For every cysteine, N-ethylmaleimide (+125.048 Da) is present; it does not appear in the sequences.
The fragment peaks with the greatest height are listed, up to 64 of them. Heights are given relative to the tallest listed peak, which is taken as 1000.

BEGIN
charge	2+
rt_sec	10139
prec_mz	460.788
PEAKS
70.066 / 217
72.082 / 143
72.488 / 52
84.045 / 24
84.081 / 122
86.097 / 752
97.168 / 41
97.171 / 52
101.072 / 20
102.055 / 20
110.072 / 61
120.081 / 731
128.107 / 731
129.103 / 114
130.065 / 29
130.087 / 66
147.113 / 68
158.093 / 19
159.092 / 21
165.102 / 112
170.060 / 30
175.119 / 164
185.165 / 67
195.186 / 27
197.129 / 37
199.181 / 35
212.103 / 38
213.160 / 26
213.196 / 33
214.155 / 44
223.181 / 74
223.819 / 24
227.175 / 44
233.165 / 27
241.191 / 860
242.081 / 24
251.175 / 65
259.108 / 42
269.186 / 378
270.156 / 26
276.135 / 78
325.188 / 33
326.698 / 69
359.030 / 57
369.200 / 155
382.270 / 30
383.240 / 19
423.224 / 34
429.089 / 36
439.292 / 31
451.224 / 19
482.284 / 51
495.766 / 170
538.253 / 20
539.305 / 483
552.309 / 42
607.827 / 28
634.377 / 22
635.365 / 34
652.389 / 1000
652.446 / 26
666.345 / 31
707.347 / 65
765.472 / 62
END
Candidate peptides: {"(ac)-LILGIGHR": "moderate, 80%"}
Peak labels:
175.119  y1 +R
369.200  y3 +GH
482.284  y4 +I
539.305  y5 +G
270.156  y5^2
652.389  y6 +L
326.698  y6^2
765.472  y7 +I
383.240  y7^2
269.186  b2 +(ac)-LI
382.270  b3 +L
439.292  b4 +G
158.093  y1-NH3
635.365  y6-NH3
251.175  b2-H2O
128.107  a1
241.191  a2
199.181  IL-CO internal
227.175  IL internal
86.097  imm(L/I)
110.072  imm(H)

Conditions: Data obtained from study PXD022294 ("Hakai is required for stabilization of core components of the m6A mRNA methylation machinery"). The biological source of the sample is Drosophila melanogaster. Experimental condition: strain: S2R+; material: cells; genotype: control knockdown (lacZ dsRNA). The sample was digested using trypsin. Note that the data were acquired on Q Exactive Plus with HCD fragmentation.